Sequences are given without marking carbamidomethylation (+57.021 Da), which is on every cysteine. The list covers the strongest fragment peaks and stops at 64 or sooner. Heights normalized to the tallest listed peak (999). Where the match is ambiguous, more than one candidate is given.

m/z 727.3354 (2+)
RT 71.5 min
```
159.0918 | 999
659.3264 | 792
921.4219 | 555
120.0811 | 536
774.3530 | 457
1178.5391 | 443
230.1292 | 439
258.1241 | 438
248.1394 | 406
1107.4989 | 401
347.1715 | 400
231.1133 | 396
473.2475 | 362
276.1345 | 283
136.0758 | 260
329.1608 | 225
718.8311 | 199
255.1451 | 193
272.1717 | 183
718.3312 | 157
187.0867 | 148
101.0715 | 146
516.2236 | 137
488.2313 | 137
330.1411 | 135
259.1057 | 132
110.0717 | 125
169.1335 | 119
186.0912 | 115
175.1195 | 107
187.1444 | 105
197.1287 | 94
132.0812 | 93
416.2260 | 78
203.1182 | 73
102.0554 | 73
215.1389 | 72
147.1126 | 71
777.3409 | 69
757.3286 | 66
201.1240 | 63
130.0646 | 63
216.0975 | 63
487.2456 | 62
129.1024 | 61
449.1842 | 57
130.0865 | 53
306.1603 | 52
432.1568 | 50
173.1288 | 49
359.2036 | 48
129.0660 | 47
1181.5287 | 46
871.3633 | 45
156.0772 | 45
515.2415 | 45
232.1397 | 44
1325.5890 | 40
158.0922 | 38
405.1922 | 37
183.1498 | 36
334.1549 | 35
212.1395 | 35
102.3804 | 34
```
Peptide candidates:
1. QFAWFDWGGSPR, probability 99%
Modified residues: none
Monoisotopic mass: 1452.6575 Da
Backbone bonds with an ion: 10 of 11
Measured neutral mass: 1452.656 Da
Assigned peaks: 159.09 -> Imm-W, 659.33 -> y6, 921.42 -> y8, 120.08 -> Imm-F, 774.35 -> y7, 1178.54 -> y10, 258.12 -> b2-H2O, 248.14 -> a2, 1107.50 -> y9, 347.17 -> b3, 473.25 -> y5, 276.13 -> b2, 329.16 -> b3-H2O, 718.83 -> precursor-H2O++ isotope, 255.15 -> y2-NH3, 272.17 -> y2, 718.33 -> precursor-H2O++, 101.07 -> a1, 516.22 -> b4-NH3, 330.14 -> b3-NH3, 259.11 -> b2-NH3, 175.12 -> y1, 416.23 -> y4, 777.34 -> b6-H2O, 757.33 -> y7-NH3, 449.18 -> internal WFD, 306.16 -> internal WF-CO, 359.20 -> y3, 515.24 -> b4-H2O, 158.09 -> y1-NH3, 405.19 -> internal FAW, 334.15 -> internal WF

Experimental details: Peptides were generated by digestion with trypsin. Fragmentation: HCD.